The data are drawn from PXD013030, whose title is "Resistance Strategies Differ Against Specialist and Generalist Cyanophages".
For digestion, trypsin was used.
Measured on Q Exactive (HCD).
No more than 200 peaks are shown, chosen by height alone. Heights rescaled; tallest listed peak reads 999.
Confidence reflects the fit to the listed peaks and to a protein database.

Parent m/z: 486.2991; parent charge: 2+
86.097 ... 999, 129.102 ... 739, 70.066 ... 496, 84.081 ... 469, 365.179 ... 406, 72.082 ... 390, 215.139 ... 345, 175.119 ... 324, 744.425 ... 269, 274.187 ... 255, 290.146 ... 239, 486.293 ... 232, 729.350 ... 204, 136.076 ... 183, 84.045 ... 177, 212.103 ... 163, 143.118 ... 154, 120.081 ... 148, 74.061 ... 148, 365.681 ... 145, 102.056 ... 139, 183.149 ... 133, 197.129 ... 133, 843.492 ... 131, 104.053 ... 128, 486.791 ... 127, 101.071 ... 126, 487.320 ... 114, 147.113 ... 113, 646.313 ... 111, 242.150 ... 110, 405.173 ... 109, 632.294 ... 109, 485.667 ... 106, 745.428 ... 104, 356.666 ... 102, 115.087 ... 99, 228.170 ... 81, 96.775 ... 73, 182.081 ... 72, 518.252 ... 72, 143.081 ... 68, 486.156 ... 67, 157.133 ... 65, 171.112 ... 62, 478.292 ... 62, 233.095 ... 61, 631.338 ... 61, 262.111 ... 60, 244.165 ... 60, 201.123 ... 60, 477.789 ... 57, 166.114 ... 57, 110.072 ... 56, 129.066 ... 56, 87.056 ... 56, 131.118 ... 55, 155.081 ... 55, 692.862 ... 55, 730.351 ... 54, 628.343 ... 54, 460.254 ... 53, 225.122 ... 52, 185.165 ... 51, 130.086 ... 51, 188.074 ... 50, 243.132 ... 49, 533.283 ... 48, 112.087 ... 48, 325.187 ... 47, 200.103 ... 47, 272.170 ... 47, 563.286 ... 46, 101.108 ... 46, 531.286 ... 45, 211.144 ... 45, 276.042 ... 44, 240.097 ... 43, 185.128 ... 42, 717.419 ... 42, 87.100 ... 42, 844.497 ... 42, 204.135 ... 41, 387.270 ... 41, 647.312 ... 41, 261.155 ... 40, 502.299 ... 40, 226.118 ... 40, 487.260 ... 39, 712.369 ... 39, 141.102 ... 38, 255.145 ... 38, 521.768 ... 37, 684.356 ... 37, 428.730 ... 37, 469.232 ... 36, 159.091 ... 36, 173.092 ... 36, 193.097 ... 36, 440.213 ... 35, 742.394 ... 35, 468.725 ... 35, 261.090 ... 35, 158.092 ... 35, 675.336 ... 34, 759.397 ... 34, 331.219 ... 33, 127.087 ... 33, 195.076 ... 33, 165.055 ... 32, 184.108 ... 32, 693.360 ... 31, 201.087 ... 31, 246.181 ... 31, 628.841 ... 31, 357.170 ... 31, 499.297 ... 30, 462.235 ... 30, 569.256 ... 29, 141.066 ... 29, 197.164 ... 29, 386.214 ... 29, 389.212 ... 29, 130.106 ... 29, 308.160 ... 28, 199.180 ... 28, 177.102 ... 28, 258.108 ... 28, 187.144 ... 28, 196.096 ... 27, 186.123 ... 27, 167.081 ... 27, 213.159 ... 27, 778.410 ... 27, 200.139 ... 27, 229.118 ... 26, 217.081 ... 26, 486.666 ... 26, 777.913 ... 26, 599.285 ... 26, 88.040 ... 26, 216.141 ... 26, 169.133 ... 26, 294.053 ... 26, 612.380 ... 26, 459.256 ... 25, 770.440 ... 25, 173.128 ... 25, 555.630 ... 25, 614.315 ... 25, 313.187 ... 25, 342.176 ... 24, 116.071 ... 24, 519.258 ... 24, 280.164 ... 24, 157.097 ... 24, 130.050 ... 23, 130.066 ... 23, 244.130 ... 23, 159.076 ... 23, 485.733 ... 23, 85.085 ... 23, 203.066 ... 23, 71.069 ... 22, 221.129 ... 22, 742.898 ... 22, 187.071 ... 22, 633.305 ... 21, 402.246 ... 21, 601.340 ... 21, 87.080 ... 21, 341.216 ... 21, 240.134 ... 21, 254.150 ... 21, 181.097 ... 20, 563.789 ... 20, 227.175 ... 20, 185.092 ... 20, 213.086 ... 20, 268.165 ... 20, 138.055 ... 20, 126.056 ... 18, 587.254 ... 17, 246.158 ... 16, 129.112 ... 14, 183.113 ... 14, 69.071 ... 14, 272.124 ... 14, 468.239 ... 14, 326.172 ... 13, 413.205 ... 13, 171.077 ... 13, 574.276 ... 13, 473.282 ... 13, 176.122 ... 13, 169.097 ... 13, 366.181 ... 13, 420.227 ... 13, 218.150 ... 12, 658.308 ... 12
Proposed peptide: KVLEDLVR
Chance of being right: 99%
PTMs: none | Calculated mass: 970.5811 Da | Error: +2.6 ppm | Intensity explained: 28%
Explained peaks:
imm L/I: 86.097
imm K-NH3: 84.081
imm V: 72.082
y1: 175.119
y6: 744.425
y2: 274.187
imm E-H2O: 84.045
imm E: 102.056
y7: 843.492
y6 isotope: 745.428
b2: 228.170
precursor-NH3++ isotope: 478.292
y5: 631.338
precursor-NH3++: 477.789
imm R-NH3: 112.087
a1: 101.108
b2-NH3: 211.144
imm L/I isotope: 87.100
y7 isotope: 844.497
y3: 387.270
y4: 502.299
y1-NH3: 158.092
imm D: 88.040
y5-NH3: 614.315
imm K-NH3 isotope: 85.085
imm R: 129.112
y1 isotope: 176.122